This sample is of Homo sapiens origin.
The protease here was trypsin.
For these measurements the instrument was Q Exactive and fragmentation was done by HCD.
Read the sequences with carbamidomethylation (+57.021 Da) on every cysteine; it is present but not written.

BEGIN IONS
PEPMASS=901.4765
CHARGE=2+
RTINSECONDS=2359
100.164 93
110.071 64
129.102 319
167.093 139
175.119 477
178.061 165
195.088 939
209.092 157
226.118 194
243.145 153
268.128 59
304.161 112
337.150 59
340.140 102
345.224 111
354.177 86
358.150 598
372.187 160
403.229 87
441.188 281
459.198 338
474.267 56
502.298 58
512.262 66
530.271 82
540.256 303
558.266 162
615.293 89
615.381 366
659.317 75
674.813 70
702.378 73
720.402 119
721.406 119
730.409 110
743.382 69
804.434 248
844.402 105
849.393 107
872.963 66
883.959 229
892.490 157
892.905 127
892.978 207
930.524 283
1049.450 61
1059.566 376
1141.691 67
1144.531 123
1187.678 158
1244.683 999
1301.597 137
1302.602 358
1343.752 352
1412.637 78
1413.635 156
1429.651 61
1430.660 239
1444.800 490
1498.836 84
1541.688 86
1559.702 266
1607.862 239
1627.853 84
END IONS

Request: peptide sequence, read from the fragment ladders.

Precursor m/z 901.4765, charge 2+, neutral mass 1800.938 Da.

y series read C-terminus first; origin at water plus a proton (19.018):
y1 175.119: +156.101 = R
y3 403.229: +228.110 = possibly D + L/I, or E + V, or M + P
y4 502.298: +99.069 = V
y5 615.381: +113.083 = L/I
y6 730.409: +115.028 = D
y8 930.524: +200.115 = possibly L/I + S, or T + V
y9 1059.566: +129.042 = E
y11 1244.683: +185.117 = possibly G + K
y12 1343.752: +99.069 = V
y13 1444.800: +101.048 = T
y14 1607.862: +163.062 = Y
Intact peptide (MH+) less the final y ion: 194.08 = possibly G + H

From a start of one proton (1.007), the b ions read from the N-terminal end:
b2 195.088: +194.081 = possibly G + H
b3 358.150: +163.062 = Y
b4 459.198: +101.048 = T
b5 558.266: +99.068 = V
b6 615.293: +57.027 = G
b7 743.382: +128.089 = K

Together the steps give (194.081 Da)YTVGKE(200.115 Da)DLV(228.110 Da)R, with each open stretch written as its mass. Each L may be isoleucine.

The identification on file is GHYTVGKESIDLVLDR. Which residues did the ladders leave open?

The gap of 194.081 is GH, calculated 194.080.
The gap of 200.115 is SI, calculated 200.116.
The gap of 228.110 is LD, calculated 228.111.
Whole peptide: calculated 1800.937 Da, measured 1800.938.

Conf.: very strong, 99%
Ions assigned: 110.071: immonium H; 167.093: a2+; 175.119: y1+; 195.088: b2+; 340.140: b3-H2O+; 358.150: b3+; 403.229: y3+; 441.188: b4-H2O+; 459.198: b4+; 502.298: y4+; 530.271: a5+; 540.256: b5-H2O+; 558.266: b5+; 615.293: b6+; 615.381: y5+; 730.409: y6+; 743.382: b7+; 804.434: y14++; 872.963: y15++; 930.524: y8+; 1059.566: y9+; 1244.683: y11+; 1343.752: y12+; 1444.800: y13+; 1607.862: y14+